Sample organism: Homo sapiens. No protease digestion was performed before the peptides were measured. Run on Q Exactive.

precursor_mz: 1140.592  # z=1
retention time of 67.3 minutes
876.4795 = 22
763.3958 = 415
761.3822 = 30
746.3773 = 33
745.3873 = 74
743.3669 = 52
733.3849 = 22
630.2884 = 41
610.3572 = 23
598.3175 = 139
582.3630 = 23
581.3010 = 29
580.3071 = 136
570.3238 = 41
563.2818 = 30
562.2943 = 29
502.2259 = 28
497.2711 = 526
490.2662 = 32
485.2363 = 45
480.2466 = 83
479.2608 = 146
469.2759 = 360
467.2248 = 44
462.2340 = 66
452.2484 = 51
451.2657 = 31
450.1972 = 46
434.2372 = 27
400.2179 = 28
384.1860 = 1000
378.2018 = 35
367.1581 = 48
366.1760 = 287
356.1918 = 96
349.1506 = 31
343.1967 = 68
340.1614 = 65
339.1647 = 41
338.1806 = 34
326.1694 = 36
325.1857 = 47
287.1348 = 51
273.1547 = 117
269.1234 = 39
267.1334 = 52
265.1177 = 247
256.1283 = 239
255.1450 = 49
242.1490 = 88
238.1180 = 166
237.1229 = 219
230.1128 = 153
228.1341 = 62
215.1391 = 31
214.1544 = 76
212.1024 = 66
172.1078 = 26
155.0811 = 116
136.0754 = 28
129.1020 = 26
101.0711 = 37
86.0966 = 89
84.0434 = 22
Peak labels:
imm(Q-NH3) 84.0434
imm(L/I) 86.0966
imm(Q) 101.0711
imm(Y) 136.0754
a2+ 237.1229
int PGT-H2O 238.1180
int PGT 256.1283
b2+ 265.1177
y2+ 267.1334
int GTQ-H2O 269.1234
int GTQ 287.1348
int TQI-H2O 325.1857
int TQI 343.1967
b3+ 378.2018
int PGTQ 384.1860
int GTQI 400.2179
y4-H2O+ 490.2662
int PGTQI 497.2711
int PGTQIT 598.3175
a7+ 733.3849
b7-H2O+ 743.3669
y7-H2O+ 745.3873
y7-NH3+ 746.3773
b7+ 761.3822
y7+ 763.3958
y8+ 876.4795
Putative peptide: TYIPGTQITF, probability 0.90
Formula: C54H81N11O16; Calculated mass: 1139.5863 Da; Share of listed intensity explained: 58%; Protein match: Nuclear receptor corepressor 1 (NCOR1, O75376); Measured neutral mass: 1139.585 Da